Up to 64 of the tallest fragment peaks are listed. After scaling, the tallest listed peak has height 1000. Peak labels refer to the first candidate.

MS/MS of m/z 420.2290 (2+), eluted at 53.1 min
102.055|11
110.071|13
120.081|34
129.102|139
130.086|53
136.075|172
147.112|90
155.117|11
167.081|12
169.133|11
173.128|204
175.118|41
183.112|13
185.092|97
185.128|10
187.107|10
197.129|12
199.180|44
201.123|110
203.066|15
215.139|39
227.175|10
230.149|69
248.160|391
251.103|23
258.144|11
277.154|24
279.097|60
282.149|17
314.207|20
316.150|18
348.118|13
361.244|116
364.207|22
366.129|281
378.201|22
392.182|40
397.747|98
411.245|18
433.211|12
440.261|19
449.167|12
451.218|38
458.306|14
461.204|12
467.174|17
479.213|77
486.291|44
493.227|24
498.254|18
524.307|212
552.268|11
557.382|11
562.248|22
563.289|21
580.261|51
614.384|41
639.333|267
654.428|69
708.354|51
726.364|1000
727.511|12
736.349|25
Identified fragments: 129.102 [y1-18], 130.086 [y1-17], 136.075 [imm Y], 147.112 [y1], 173.128 [a2], 183.112 [b2-18], 197.129 [int(IT-18)], 201.123 [b2], 203.066 [int(SD)], 215.139 [int(IT)], 230.149 [y2-18], 248.160 [y2], 251.103 [int(DY-28)], 277.154 [int(YI)], 279.097 [int(DY)], 316.150 [b3], 348.118 [int(SDY-18)], 361.244 [y3], 366.129 [int(SDY)], 378.201 [int(YIT)], 392.182 [int(DYI)], 451.218 [a4], 461.204 [b4-18], 479.213 [b4], 493.227 [int(DYIT)], 524.307 [y4], 639.333 [y5], 708.354 [y6-18], 726.364 [y6]
Likeliest peptide: ISDYITK
Confidence: 99%
Monoisotopic mass: 838.4436 Da

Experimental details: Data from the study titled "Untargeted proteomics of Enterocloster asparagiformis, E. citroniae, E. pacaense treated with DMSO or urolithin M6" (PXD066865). Sample conditions: material: cell lysate; treatment: vehicle (DMSO); time: 4 h. Digestion was done with trypsin. Mass spectrometer: Orbitrap Fusion.